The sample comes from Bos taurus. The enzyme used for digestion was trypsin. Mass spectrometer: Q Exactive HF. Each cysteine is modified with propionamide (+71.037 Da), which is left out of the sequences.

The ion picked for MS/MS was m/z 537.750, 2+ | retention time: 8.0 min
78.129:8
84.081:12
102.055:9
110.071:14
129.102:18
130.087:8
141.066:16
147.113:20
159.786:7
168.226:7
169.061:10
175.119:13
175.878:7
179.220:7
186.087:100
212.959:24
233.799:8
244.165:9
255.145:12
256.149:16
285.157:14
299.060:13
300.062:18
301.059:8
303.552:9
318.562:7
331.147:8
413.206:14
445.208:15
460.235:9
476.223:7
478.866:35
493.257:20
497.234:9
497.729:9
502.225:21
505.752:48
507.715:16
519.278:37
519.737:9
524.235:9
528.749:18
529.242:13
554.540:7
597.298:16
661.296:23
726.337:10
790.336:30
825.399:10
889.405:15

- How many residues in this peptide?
  Residues: 9.

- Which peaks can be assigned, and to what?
  Imm-K-NH3: 84.081
Imm-E: 102.055
Imm-H: 110.071
y1-H2O: 129.102
y1-NH3: 130.087
y1: 147.113
b2-NH3: 169.061
b2: 186.087
b3: 285.157
y5 2+: 331.147
y7-CH4SO 2+: 413.206
y7 2+: 445.208
y4-CH4SO: 460.235
y8 2+: 502.225
y4: 524.235
p-H2O 2+: 528.749
p-NH3 2+: 529.242
y5-CH4SO: 597.298
y5: 661.296
y6-CH4SO: 726.337
y6: 790.336
y7: 889.405

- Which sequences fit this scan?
  ANVEHM(ox)TEK
Certainty: almost certain